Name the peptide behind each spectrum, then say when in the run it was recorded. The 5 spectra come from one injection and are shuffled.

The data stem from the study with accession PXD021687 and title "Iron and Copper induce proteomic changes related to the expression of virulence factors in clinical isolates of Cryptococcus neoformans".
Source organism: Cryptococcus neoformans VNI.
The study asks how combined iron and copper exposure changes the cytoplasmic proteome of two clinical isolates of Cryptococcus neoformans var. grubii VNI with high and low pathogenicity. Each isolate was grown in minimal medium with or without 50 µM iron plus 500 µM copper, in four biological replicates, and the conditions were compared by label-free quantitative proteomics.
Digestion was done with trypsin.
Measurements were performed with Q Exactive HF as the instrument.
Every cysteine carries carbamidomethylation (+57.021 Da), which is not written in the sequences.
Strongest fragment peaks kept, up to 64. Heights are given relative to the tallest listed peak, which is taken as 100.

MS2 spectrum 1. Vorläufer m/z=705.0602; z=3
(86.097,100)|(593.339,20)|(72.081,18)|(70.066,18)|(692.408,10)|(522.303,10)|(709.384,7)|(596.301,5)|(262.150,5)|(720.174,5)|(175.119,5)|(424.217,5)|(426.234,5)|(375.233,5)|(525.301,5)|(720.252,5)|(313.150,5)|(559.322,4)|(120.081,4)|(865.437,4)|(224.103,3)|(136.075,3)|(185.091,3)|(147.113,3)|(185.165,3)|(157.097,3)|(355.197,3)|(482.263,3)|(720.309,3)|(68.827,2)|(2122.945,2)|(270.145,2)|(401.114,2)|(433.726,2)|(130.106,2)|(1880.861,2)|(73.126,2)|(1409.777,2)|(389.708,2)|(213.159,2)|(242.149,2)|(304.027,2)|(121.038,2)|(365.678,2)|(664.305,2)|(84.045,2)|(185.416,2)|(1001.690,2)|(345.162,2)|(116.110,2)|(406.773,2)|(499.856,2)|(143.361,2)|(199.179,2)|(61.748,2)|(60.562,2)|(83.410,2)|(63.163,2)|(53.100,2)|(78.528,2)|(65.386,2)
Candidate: PSSPINISSLPSGALVAFISR
How sure: 99%
Lower-ranked matches: -
Assignments: 70.07 [imm(P)], 72.08 [imm(V)], 86.10 [imm(L/I)], 120.08 [imm(F)], 157.10 [a2], 175.12 [y1], 185.09 [b2], 185.17 [internal-LV-CO], 213.16 [internal-LV], 242.15 [internal-GAL], 262.15 [y2], 313.15 [internal-PSGA], 355.20 [internal-LPSG], 375.23 [y3], 426.23 [internal-PSGAL], 482.26 [b5], 522.30 [y4], 525.30 [internal-PINIS], 559.32 [y11++], 593.34 [y5], 596.30 [b6], 692.41 [y6], 709.38 [b7], 865.44 [b9-H2O]
tR = 159.7 min

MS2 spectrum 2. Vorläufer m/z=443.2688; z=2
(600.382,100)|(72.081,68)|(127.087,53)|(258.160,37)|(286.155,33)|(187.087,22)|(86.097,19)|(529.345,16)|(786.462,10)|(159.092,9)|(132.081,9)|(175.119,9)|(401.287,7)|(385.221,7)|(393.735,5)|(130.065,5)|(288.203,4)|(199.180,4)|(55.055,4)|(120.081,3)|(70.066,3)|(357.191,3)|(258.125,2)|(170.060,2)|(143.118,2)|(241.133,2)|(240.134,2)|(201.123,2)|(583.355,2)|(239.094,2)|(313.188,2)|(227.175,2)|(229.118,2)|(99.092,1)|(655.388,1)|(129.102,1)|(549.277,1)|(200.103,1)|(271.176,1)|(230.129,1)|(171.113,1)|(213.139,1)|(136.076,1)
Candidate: VWAQLIR
How sure: 99%
Lower-ranked matches: -
Assignments: 72.08 [imm(V)], 86.10 [imm(L/I)], 159.09 [imm(W)], 175.12 [y1], 199.18 [internal-LI-CO], 200.10 [internal-AQ], 227.18 [internal-LI], 230.13 [internal-WA-CO], 258.13 [internal-WA], 258.16 [a2], 271.18 [y2-NH3], 286.16 [b2], 288.20 [y2], 313.19 [internal-AQL], 357.19 [b3], 385.22 [y6-NH3++], 393.74 [y6++], 401.29 [y3], 529.35 [y4], 583.36 [y5-NH3], 600.38 [y5], 786.46 [y6]
tR = 70.5 min

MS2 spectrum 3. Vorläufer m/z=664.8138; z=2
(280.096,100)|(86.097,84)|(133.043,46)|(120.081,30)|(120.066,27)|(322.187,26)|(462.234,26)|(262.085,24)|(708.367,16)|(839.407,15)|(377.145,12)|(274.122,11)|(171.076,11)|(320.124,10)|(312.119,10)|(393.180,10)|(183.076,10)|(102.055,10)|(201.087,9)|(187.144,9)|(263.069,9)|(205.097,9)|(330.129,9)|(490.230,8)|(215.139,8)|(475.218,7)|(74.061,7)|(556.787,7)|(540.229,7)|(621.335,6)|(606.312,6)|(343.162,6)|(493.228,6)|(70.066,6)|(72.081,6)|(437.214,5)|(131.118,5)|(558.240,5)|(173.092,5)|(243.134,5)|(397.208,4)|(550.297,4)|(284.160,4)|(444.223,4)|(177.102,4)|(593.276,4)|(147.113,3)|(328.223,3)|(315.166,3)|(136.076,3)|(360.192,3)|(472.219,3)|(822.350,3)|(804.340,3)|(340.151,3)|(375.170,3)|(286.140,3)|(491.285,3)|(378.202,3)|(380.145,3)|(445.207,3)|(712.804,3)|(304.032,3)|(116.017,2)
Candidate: FGDGIMSAIDFR
How sure: 90%
Lower-ranked matches: -
Assignments: 86.10 [imm(L/I)], 120.08 [imm(F)], 177.10 [a2], 205.10 [b2], 286.14 [internal-DGI], 320.12 [b3], 322.19 [y2], 343.16 [internal-GDGI], 377.15 [b4], 437.21 [y3], 462.23 [a5], 472.22 [b5-H2O], 490.23 [b5], 550.30 [y4], 621.34 [y5], 708.37 [y6], 839.41 [y7]
tR = 111.4 min

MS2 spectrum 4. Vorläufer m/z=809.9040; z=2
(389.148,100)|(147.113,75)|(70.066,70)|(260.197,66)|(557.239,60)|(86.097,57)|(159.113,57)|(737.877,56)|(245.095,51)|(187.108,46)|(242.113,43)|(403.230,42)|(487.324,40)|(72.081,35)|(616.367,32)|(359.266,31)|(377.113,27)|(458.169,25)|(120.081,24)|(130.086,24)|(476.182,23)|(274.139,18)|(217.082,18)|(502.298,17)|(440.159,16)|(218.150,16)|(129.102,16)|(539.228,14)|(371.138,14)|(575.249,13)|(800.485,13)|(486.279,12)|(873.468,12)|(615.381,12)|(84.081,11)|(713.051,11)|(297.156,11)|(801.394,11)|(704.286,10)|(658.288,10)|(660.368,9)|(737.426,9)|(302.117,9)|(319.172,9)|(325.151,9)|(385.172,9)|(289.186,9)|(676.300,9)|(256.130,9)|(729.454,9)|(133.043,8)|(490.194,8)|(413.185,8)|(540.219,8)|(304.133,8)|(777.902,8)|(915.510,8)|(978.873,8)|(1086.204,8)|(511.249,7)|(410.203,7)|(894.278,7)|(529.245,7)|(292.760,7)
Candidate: SGPM[+15.9949]SVEDALEQVIK
How sure: 99%
Lower-ranked matches: -
Assignments: 70.07 [imm(P)], 72.08 [imm(V)], 84.08 [imm(K-NH3)], 86.10 [imm(L/I)], 129.10 [y1-H2O], 130.09 [y1-NH3], 147.11 [y1], 159.11 [internal-SV-CO], 187.11 [internal-SV], 242.11 [b3], 245.10 [internal-PM[+15.9949]], 260.20 [y2], 302.12 [internal-GPM[+15.9949]], 325.15 [b4-CH4SO], 359.27 [y3], 371.14 [b4-H2O], 389.15 [b4], 458.17 [b5-H2O], 476.18 [b5], 487.32 [y4], 511.25 [b6-CH4SO], 557.24 [b6-H2O], 575.25 [b6], 616.37 [y5], 676.30 [a7], 704.29 [b7], 729.45 [y6], 737.88 [y13++], 777.90 [p-CH4SO++], 800.49 [y7], 801.39 [p-NH3++], 915.51 [y8]
tR = 108.4 min

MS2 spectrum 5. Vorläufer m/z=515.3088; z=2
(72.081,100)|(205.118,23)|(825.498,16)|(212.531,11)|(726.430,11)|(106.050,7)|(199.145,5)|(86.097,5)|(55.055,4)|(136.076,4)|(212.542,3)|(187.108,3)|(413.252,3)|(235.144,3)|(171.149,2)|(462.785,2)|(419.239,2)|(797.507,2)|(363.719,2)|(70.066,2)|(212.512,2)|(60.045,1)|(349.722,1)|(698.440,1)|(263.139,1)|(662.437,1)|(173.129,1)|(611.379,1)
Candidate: YVRPPIVVS
How sure: 98%
Lower-ranked matches: -
Assignments: 60.05 [imm(S)], 70.07 [imm(P)], 72.08 [imm(V)], 86.10 [imm(L/I)], 106.05 [y1], 136.08 [imm(Y)], 171.15 [internal-VV-CO], 187.11 [y2-H2O], 199.15 [internal-VV], 205.12 [y2], 235.14 [a2], 263.14 [b2], 363.72 [b6++], 413.25 [b7++], 419.24 [b3], 462.79 [b8++], 611.38 [y6], 698.44 [a6], 726.43 [b6], 797.51 [a7], 825.50 [b7]
tR = 63.7 min